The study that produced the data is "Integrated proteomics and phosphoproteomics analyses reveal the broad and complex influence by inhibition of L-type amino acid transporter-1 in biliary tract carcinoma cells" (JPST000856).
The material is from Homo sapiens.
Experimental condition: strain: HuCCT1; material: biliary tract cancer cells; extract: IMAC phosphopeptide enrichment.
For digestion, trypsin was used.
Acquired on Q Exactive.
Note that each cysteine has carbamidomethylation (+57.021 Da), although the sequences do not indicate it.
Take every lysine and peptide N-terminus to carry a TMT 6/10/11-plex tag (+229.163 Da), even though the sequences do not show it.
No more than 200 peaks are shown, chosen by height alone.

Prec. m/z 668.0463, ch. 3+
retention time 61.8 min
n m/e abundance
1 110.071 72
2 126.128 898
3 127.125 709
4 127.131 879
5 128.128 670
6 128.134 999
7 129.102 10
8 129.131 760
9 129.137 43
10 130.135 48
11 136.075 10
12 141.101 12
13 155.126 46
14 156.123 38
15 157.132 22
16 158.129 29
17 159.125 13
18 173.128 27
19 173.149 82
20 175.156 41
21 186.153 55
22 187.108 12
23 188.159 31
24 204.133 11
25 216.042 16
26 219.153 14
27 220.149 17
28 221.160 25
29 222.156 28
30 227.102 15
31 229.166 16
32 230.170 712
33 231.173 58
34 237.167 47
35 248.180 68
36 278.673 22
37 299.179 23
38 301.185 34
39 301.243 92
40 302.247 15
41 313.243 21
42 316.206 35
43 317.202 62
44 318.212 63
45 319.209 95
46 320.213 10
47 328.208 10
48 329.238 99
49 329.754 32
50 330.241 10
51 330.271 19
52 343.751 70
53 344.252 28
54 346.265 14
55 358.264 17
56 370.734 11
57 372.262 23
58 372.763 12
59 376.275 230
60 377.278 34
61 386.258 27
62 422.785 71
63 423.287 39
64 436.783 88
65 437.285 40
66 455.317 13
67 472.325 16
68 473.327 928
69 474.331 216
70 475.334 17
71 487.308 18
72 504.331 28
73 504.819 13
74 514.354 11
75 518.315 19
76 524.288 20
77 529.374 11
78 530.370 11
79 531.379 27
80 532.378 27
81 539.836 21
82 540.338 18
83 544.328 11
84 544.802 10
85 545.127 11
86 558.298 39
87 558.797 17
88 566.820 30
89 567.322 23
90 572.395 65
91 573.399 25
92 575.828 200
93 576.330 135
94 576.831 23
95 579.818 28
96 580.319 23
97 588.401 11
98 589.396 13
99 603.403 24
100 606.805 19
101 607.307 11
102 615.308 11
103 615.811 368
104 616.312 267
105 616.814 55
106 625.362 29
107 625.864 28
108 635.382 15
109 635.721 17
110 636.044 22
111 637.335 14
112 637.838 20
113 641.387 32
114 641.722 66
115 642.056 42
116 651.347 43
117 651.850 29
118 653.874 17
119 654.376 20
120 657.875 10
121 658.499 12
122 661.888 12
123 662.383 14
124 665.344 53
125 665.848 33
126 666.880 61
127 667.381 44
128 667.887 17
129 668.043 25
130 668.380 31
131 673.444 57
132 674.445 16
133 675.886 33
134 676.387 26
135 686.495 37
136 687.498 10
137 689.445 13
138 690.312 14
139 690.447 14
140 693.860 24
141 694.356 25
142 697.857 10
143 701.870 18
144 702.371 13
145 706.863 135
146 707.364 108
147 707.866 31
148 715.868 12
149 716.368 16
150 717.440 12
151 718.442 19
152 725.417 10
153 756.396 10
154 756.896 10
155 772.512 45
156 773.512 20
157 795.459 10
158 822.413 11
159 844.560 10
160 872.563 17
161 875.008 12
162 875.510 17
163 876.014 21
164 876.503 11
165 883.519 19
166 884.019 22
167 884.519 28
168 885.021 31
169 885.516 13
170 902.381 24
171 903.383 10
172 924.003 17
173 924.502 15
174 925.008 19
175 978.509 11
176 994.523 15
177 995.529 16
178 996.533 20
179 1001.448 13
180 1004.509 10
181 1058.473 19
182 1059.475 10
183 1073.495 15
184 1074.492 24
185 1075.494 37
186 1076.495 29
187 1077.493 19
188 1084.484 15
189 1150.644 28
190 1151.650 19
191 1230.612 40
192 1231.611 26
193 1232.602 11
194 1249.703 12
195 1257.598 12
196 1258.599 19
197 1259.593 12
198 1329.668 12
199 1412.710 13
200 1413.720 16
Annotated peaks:
| m/z | ion |
|---|---|
| 376.275 | y1 +K |
| 473.327 | y2 +P |
| 237.167 | y2²⁺ |
| 572.395 | y3 +V |
| 673.444 | y4 +T |
| 772.512 | y5 +V |
| 329.238 | b1 +V |
| 686.495 | b2 +K |
| 343.751 | b2²⁺ |
| 372.262 | b3²⁺ +G |
| 872.563 | b4 +E |
| 436.783 | b4²⁺ |
| 558.298 | b5²⁺ +Y[+79.9663] |
| 1230.612 | b6 +D |
| 615.811 | b6²⁺ |
| 665.344 | b7²⁺ +V |
| 715.868 | b8²⁺ +T |
| 358.264 | y1-H2O |
| 455.317 | y2-H2O |
| 606.805 | b6-H2O²⁺ |
| 1412.710 | b8-H2O |
| 706.863 | b8-H2O²⁺ |
| 756.396 | b9-H2O²⁺ |
| 301.243 | a1 |
| 658.499 | a2 |
| 844.560 | a4 |
| 635.382 | prec-H3PO4³⁺ |
| 668.043 | prec³⁺ |
| 544.328 | int KGE |
| 545.127 | int GEY[+79.9663]D |
| 136.075 | imm(Y) |
| 216.042 | imm(Y(ph)) |
| 230.170 | whole tag |
| 126.128 | reporter ion |
| 127.125 | reporter ion |
| 127.131 | reporter ion |
| 128.128 | reporter ion |
| 128.134 | reporter ion |
| 129.131 | reporter ion |
| 129.137 | reporter ion |
| 130.135 | reporter ion |
| 231.173 | whole tag+i |
| 302.247 | a1+i |
| 330.241 | b1+i |
| 344.252 | b2²⁺+i |
| 372.763 | b3²⁺+i |
| 377.278 | y1+i |
| 437.285 | b4²⁺+i |
| 474.331 | y2+i |
| 475.334 | y2+2i |
| 558.797 | b5²⁺+i |
| 573.399 | y3+i |
| 607.307 | b6-H2O²⁺+i |
| 616.312 | b6²⁺+i |
| 616.814 | b6²⁺+2i |
| 635.721 | prec-H3PO4³⁺+i |
| 665.848 | b7²⁺+i |
| 668.380 | prec³⁺+i |
| 674.445 | y4+i |
| 687.498 | b2+i |
| 707.364 | b8-H2O²⁺+i |
| 707.866 | b8-H2O²⁺+2i |
| 716.368 | b8²⁺+i |
| 756.896 | b9-H2O²⁺+i |
| 773.512 | y5+i |
| 1231.611 | b6+i |
| 1413.720 | b8-H2O+i |
Candidates, best first: {"VKGEY[+79.9663]DVTVPK": "secure"}
Modified residues: phosphorylation on Y5 | Calculated monoisotopic mass: 2001.1156 Da | Precursor error: +0.7 ppm | Matched intensity: 73% | Bond coverage: 10 of 10 | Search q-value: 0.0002 | Organism: Homo sapiens | Order taken from the database: none